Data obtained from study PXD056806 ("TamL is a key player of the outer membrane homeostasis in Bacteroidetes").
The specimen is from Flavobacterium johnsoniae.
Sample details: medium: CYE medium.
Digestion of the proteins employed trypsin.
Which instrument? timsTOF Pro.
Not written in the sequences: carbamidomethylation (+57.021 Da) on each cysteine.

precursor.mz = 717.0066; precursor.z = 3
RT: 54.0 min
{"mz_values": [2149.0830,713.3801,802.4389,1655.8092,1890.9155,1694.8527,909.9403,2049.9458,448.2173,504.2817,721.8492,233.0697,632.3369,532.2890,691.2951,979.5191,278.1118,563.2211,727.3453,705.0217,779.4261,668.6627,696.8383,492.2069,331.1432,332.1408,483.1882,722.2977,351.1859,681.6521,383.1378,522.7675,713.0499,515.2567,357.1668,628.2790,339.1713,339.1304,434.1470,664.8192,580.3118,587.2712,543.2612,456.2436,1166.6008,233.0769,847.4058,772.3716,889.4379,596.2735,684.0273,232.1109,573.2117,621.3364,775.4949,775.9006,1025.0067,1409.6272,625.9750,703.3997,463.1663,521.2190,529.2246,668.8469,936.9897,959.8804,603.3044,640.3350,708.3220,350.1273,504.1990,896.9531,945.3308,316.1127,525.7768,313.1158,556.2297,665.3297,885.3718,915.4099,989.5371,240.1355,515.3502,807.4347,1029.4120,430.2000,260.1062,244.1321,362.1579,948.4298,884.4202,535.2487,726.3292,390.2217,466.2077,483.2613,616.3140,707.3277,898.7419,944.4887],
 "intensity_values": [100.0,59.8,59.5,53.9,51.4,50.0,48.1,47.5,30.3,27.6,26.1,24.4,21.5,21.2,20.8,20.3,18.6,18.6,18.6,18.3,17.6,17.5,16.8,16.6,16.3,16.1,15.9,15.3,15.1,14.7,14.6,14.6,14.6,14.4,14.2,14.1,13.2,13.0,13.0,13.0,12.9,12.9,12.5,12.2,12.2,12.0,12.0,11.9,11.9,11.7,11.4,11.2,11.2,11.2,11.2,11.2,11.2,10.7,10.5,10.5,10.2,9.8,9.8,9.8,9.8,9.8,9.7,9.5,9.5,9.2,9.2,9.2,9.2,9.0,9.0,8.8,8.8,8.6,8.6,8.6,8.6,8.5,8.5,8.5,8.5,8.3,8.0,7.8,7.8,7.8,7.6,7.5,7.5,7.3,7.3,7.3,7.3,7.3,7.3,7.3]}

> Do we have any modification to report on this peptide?
No reportable modification.

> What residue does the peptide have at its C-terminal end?
Residue: arginine (R).

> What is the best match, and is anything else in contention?
#1 VCAYNVNYDAEAAKEIYR: secure, 99%

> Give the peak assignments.
ion	m/z
y4	580.3118
y6 +AK	779.4261
y6++	390.2217
y8 +EA	979.5191
y9++ +A	525.7768
y11++ +YD	664.8192
y12++ +N	721.8492
y14 +NV	1655.8092
y15++ +Y	909.9403
y17 +CA	2049.9458
b2 +VC	260.1062
b3 +A	331.1432
b6 +YNV	707.3277
a2	232.1109

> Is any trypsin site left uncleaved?
The number of missed sites is 1: after K14.